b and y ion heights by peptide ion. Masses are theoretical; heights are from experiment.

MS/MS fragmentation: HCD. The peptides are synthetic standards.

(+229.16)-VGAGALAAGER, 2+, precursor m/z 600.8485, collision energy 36
1026.578 : 0.20 [b(10)]
897.536 : 0.11 [b(9)]
872.458 : 0.80 [y(10)]
840.514 : 0.21 [b(8)]
815.437 : 0.13 [y(9)]
769.477 : 0.45 [b(7)]
744.400 : 0.20 [y(8)]
698.440 : 0.46 [b(6)]
687.378 : 0.06 [y(7)]
616.341 : 0.09 [y(6)]
585.356 : 0.67 [b(5)]
514.319 : 0.17 [b(4)]
503.257 : 0.11 [y(5)]
457.297 : 0.20 [b(3)]
432.220 : 0.09 [y(4)]
386.260 : 0.25 [b(2)]
361.183 : 0.08 [y(3)]
329.239 : 0.73 [b(1)]
304.162 : 0.03 [y(2)]
175.119 : 1.00 [y(1)]

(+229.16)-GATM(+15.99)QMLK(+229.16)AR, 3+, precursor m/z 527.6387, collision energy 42
975.597 : 0.06 [y(6)]
847.539 : 0.12 [y(5)]
734.370 : 0.14 [b(5)]
716.498 : 0.14 [y(4)]
606.312 : 0.14 [b(4)]
603.414 : 0.14 [y(3)]
488.302 : 0.20 [y(6)(2+)]
459.276 : 0.54 [b(3)]
424.273 : 0.12 [y(5)(2+)]
358.753 : 0.10 [y(4)(2+)]
358.229 : 0.32 [b(2)]
302.211 : 0.08 [y(3)(2+)]
287.192 : 0.18 [b(1)]
246.156 : 0.12 [y(2)]
175.119 : 1.00 [y(1)]

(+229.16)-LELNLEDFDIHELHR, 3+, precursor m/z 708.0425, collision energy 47
1318.673 : 0.02 [b(9)]
1181.570 : 0.01 [y(9)]
1066.543 : 0.02 [y(8)]
1056.578 : 0.06 [b(7)]
941.551 : 0.03 [b(6)]
919.474 : 0.06 [y(7)]
812.508 : 0.08 [b(5)]
804.448 : 0.12 [y(6)]
699.424 : 0.68 [b(4)]
691.363 : 0.20 [y(5)]
585.381 : 0.46 [b(3)]
554.305 : 0.25 [y(4)]
472.297 : 1.00 [b(2)]
425.262 : 0.27 [y(3)]
346.185 : 0.14 [y(5)(2+)]
343.254 : 0.34 [b(1)]
312.178 : 0.14 [y(2)]
175.119 : 0.50 [y(1)]

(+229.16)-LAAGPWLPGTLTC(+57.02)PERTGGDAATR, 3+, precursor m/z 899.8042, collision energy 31
1793.946 : 0.02 [b(15)]
1759.839 : 0.02 [y(17)]
1262.147 : 0.13 [b(23)(2+)]
1211.623 : 0.08 [b(22)(2+)]
1178.079 : 0.63 [y(23)(2+)]
1176.104 : 0.03 [b(21)(2+)]
1142.561 : 0.40 [y(22)(2+)]
1140.586 : 1.00 [b(20)(2+)]
1107.042 : 0.54 [y(21)(2+)]
1078.531 : 0.35 [y(20)(2+)]
1030.005 : 0.03 [y(19)(2+)]
1026.051 : 0.02 [b(17)(2+)]
975.527 : 0.05 [b(16)(2+)]
938.566 : 0.45 [b(7)]
936.965 : 0.08 [y(18)(2+)]
904.460 : 0.02 [y(9)]
880.423 : 0.43 [y(17)(2+)]
831.897 : 0.03 [y(16)(2+)]
825.482 : 0.26 [b(6)]
748.358 : 0.05 [y(8)]
647.311 : 0.03 [y(7)]
645.796 : 0.03 [y(12)(2+)]
639.403 : 0.02 [b(5)]
590.289 : 0.01 [y(6)]
565.781 : 0.04 [y(11)(2+)]
542.350 : 0.29 [b(4)]
485.328 : 0.32 [b(3)]
452.733 : 0.16 [y(9)(2+)]
418.241 : 0.80 [y(4)]
414.291 : 0.30 [b(2)]
347.204 : 0.01 [y(3)]
343.254 : 0.36 [b(1)]
276.167 : 0.02 [y(2)]
175.119 : 0.20 [y(1)]

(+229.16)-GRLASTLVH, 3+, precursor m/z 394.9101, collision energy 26
928.578 : 0.14 [b(7)]
815.494 : 0.05 [b(6)]
556.309 : 0.02 [y(5)]
514.327 : 0.78 [b(8)(2+)]
469.277 : 0.01 [y(4)]
464.793 : 1.00 [b(7)(2+)]
408.250 : 0.26 [b(6)(2+)]
357.727 : 0.01 [b(5)(2+)]
255.145 : 0.06 [y(2)]
222.150 : 0.03 [b(2)(2+)]
156.077 : 0.96 [y(1)]

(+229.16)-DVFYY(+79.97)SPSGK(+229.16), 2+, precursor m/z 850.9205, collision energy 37
1356.644 : 0.04 [y(9)]
1268.544 : 0.01 [b(8)]
1257.575 : 0.11 [y(8)]
1110.507 : 0.11 [y(7)]
1084.459 : 0.08 [b(6)]
997.427 : 0.12 [b(5)]
947.444 : 0.10 [y(6)]
754.397 : 0.28 [b(4)]
704.414 : 0.33 [y(5)]
617.382 : 0.63 [y(4)]
591.334 : 0.51 [b(3)]
520.329 : 0.07 [y(3)]
444.266 : 0.62 [b(2)]
433.297 : 0.26 [y(2)]
376.276 : 0.19 [y(1)]
345.197 : 1.00 [b(1)]

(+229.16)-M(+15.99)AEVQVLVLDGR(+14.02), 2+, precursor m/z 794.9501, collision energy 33
1343.744 : 0.08 [b(10)]
1212.695 : 0.11 [y(11)]
1141.658 : 0.05 [y(10)]
1115.633 : 0.04 [b(8)]
1016.565 : 0.05 [b(7)]
1012.615 : 0.08 [y(9)]
913.547 : 0.06 [y(8)]
903.481 : 0.07 [b(6)]
804.412 : 0.07 [b(5)]
785.488 : 0.06 [y(7)]
686.420 : 0.06 [y(6)]
676.354 : 0.05 [b(4)]
577.285 : 0.07 [b(3)]
573.336 : 0.03 [y(5)]
474.267 : 0.04 [y(4)]
448.243 : 0.03 [b(2)]
377.206 : 0.10 [b(1)]
361.183 : 0.03 [y(3)]
246.156 : 1.00 [y(2)]
189.135 : 0.12 [y(1)]

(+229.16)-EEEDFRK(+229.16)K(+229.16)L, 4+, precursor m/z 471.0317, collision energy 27
732.325 : 0.21 [b(4)]
488.255 : 0.01 [b(2)]
465.290 : 0.03 [y(7)(3+)]
423.812 : 0.01 [y(3)(2+)]
422.276 : 0.02 [y(6)(3+)]
383.934 : 1.00 [y(5)(3+)]

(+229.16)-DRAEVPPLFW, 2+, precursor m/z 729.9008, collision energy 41
1107.636 : 0.07 [b(8)]
994.552 : 0.02 [b(7)]
897.499 : 0.01 [b(6)]
800.446 : 0.17 [b(5)]
758.424 : 0.01 [y(6)]
701.378 : 0.35 [b(4)]
659.355 : 0.09 [y(5)]
572.335 : 0.03 [b(3)]
562.302 : 0.02 [y(4)]
554.322 : 0.10 [b(8)(2+)]
501.298 : 0.04 [b(2)]
497.780 : 0.42 [b(7)(2+)]
449.253 : 1.00 [b(6)(2+)]
400.727 : 0.13 [b(5)(2+)]
352.166 : 0.11 [y(2)]
345.197 : 0.03 [b(1)]
205.097 : 0.17 [y(1)]

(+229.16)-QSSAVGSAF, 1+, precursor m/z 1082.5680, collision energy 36
917.489 : 0.05 [b(8)]
846.452 : 0.19 [b(7)]
759.420 : 0.23 [b(6)]
702.398 : 0.33 [b(5)]
603.330 : 1.00 [b(4)]
532.293 : 0.78 [b(3)]
445.261 : 0.31 [b(2)]
358.229 : 0.48 [b(1)]
166.086 : 0.02 [y(1)]

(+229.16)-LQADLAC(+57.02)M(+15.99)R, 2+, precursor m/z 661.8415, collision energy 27
1001.529 : 0.07 [b(7)]
980.429 : 0.11 [y(8)]
852.370 : 0.03 [y(7)]
841.498 : 0.18 [b(6)]
781.333 : 0.04 [y(6)]
770.461 : 0.09 [b(5)]
666.306 : 0.55 [y(5)]
657.377 : 1.00 [b(4)]
542.350 : 0.06 [b(3)]
471.313 : 0.17 [b(2)]
343.254 : 0.30 [b(1)]
322.154 : 0.03 [y(2)]
175.119 : 0.16 [y(1)]

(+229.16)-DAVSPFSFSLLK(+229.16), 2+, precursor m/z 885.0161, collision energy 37
1424.835 : 0.10 [y(11)]
1393.756 : 0.09 [b(11)]
1353.798 : 0.09 [y(10)]
1280.672 : 0.12 [b(10)]
1254.729 : 0.38 [y(9)]
1167.698 : 0.56 [y(8)]
1080.556 : 0.11 [b(8)]
1070.645 : 0.09 [y(7)]
933.488 : 0.16 [b(7)]
923.576 : 0.23 [y(6)]
846.456 : 0.17 [b(6)]
836.544 : 0.20 [y(5)]
699.387 : 0.03 [b(5)]
689.476 : 0.37 [y(4)]
602.444 : 0.21 [y(3)]
602.335 : 0.89 [b(4)]
515.303 : 0.98 [b(3)]
489.360 : 0.43 [y(2)]
416.234 : 1.00 [b(2)]
376.276 : 0.75 [y(1)]
345.197 : 0.58 [b(1)]